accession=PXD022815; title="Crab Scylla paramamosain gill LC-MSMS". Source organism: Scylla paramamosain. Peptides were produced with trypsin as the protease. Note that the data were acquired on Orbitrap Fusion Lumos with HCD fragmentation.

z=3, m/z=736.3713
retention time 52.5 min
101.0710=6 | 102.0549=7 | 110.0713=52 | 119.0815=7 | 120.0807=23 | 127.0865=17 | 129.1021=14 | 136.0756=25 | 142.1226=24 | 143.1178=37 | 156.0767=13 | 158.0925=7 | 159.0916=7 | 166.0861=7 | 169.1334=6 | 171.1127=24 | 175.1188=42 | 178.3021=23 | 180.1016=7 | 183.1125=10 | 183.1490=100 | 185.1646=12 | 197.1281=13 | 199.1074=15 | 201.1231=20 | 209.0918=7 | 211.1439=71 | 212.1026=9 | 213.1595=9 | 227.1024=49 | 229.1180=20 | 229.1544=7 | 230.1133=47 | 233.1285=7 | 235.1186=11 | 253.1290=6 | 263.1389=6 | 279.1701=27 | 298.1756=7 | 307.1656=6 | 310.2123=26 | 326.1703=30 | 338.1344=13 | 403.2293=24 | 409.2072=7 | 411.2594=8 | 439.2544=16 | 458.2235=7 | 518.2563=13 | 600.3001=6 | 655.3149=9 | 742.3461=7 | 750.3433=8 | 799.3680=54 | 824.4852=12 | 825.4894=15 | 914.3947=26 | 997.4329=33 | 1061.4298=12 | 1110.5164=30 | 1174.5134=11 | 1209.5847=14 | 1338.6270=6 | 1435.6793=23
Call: GLVPIVEPEVLM(ox)DGSHDLDR
Confidence: firm
Molecular formula: C95H155N25O33S | Calculated mass: 2206.0940 Da | Error: -0.9 ppm | Explained intensity: 42% | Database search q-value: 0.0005 | Source protein: Fructose-bisphosphate aldolase (O3P69_001657, A0AAW0UYP4) | Protein's organism: Scylla paramamosain | Precursor neutral mass: 2206.092 Da
Matched peaks: 102.0549 (E immonium), 110.0713 (H immonium), 143.1178 (a2+), 158.0925 (y1-NH3+), 171.1127 (b2+), 175.1188 (y1+), 310.2123 (int(LVP)), 326.1703 (int(VEP)), 403.2293 (y3+), 439.2544 (int(PIVE)), 518.2563 (y4+), 655.3149 (y5+), 742.3461 (y6+), 750.3433 (y13++), 799.3680 (y7+), 914.3947 (y8+), 997.4329 (y9-CH4SO+), 1061.4298 (y9+), 1110.5164 (y10-CH4SO+), 1174.5134 (y10+), 1209.5847 (y11-CH4SO+), 1338.6270 (y12-CH4SO+), 1435.6793 (y13-CH4SO+)